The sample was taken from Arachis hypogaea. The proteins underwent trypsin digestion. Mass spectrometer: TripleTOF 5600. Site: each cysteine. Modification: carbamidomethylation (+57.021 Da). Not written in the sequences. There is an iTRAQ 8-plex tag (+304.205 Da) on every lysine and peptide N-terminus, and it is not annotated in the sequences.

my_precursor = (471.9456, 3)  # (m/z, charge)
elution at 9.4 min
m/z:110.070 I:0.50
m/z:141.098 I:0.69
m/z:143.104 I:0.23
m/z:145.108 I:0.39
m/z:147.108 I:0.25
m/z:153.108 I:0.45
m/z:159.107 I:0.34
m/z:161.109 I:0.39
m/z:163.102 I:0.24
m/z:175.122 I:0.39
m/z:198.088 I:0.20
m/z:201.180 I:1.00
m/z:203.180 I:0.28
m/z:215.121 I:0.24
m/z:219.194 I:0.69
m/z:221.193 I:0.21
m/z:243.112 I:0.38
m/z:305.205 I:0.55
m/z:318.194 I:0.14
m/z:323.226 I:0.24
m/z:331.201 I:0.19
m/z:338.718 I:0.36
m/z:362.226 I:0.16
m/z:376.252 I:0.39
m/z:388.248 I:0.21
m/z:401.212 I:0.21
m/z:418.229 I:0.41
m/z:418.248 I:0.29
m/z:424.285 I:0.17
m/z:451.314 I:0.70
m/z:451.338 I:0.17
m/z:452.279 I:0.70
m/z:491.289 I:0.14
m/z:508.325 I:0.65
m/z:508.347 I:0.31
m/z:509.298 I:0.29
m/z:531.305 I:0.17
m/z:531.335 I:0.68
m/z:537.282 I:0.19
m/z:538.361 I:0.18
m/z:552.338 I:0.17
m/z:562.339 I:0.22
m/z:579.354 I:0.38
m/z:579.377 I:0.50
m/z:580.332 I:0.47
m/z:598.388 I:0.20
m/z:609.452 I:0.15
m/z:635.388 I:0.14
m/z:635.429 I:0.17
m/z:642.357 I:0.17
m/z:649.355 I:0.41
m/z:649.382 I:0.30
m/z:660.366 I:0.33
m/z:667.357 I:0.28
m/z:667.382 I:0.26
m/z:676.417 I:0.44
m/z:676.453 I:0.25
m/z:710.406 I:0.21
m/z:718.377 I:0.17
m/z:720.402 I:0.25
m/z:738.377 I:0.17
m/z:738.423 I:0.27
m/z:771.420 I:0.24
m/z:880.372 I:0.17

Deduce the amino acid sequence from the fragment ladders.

In neutral form, the 3+ precursor at m/z 471.9456 has a mass of 1412.815 Da.

y series read C-terminus first; origin at water plus a proton (19.018):
y1 451.314: +432.296 = K(+304.21)
y2 508.347: +57.033 = G
y3 579.377: +71.030 = A
y4 676.417: +97.040 = P
Spacing between the final y ion and MH+: 737.41 = a stretch that the mass alone does not identify

b ladder (N-terminus first), start = proton (1.007):
b1 452.279: +451.272 = F with the terminal +304.21
b2 509.298: +57.019 = G
b3 580.332: +71.034 = A
b4 667.382: +87.050 = S
b5 738.423: +71.041 = A

Peptide: FGASAPAGK | calculated mass: 1412.824 Da.

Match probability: 99%
Explained peaks:
451.314,y1
508.347,y2
579.377,y3
676.417,y4
338.718,y4^2+
452.279,b1
509.298,b2
580.332,b3
667.382,b4
738.423,b5
491.289,b2-H2O
562.339,b3-H2O
649.355,b4-H2O
720.402,b5-H2O
424.285,a1
552.338,a3